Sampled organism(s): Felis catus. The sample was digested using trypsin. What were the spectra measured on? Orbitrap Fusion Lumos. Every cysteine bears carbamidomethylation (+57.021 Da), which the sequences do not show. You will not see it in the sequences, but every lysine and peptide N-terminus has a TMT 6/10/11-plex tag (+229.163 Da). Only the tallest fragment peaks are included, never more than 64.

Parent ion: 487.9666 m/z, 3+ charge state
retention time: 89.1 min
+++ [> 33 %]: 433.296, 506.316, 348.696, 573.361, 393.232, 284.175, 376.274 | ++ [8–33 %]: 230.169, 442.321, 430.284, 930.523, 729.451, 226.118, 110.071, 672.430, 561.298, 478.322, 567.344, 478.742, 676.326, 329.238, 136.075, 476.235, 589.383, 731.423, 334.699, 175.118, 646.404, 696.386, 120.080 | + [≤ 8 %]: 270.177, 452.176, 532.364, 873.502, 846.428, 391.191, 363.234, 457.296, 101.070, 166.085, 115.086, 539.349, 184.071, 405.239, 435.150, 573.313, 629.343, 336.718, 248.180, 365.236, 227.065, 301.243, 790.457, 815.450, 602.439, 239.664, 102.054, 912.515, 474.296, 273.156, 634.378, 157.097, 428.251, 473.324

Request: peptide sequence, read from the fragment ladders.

The 3+ precursor at m/z 487.9666 corresponds to a neutral mass of 1460.878 Da.

y series, reading in from the C-terminus, initial value water plus a proton (19.018):
y1 376.274: +357.256 = K(+229.16)
y2 433.296: +57.022 = G
y3 532.364: +99.068 = V
y4 589.383: +57.019 = G
y5 646.404: +57.021 = G
y7 790.457: +144.053 = a gap that could be G + S
Delta (MH+ - last y): 671.43 = an unresolved gap

b fragments, read from the N-terminus, starting with one proton (1.007):
b1 329.238: +328.231 = V with the terminal +229.16
b2 442.321: +113.083 = L/I
b3 573.361: +131.040 = M
b4 672.430: +99.069 = V
b5 729.451: +57.021 = G
b7 873.502: +144.051 = a gap that could be G + S
b8 930.523: +57.021 = G
Gap from the last b ion to MH+ - H2O: 513.35 = a gap that could be K(+229.16) + R

Joining the ladders at b 729.451 and y 646.404: 87.04 = S

The assignment is VIMVGSGGVGK, and calculation gives its mass as 1460.879 Da. These steps cannot tell L from I.

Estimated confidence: 0.99
Peak labels: 230.169 = whole tag, 301.243 = a1, 329.238 = b1, 376.274 = y1, 433.296 = y2, 442.321 = b2, 532.364 = y3, 573.361 = b3, 589.383 = y4, 646.404 = y5, 672.430 = b4, 729.451 = b5, 790.457 = y7, 873.502 = b7, 912.515 = b8-18, 930.523 = b8